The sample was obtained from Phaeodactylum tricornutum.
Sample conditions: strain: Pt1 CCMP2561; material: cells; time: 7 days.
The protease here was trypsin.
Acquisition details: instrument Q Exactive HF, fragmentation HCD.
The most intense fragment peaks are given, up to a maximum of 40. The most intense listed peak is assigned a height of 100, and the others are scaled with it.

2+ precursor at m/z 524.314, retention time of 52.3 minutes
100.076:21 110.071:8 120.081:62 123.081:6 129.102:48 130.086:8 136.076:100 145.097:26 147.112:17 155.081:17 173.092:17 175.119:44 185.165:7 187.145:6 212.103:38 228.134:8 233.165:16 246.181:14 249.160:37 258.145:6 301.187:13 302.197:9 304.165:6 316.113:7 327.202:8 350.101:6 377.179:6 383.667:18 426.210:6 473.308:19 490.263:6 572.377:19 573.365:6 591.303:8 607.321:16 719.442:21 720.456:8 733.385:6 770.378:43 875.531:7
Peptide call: ATGVFVGGIVK (prob. 0.99)
Mods: none
Molecular formula: C49H82N12O13
Calculated mass: 1046.6124 Da
Explained intensity: 46%
Backbone bonds with an ion: 6 of 10
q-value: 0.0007
Measured neutral mass: 1046.613 Da
Stretches of unproven order: A1-T2, G3-V4, G7-I9
Peak annotations: 120.081 is imm(F) | 129.102 is y1-H2O+ | 130.086 is y1-NH3+ | 145.097 is a2+ | 147.112 is y1+ | 155.081 is b2-H2O+ | 173.092 is b2+ | 212.103 is b3-H2O+ | 228.134 is GGI internal | 246.181 is y2+ | 258.145 is TGV internal | 304.165 is GVF internal | 327.202 is VGGI internal | 473.308 is y5+ | 572.377 is y6+ | 719.442 is y7+ | 875.531 is y9+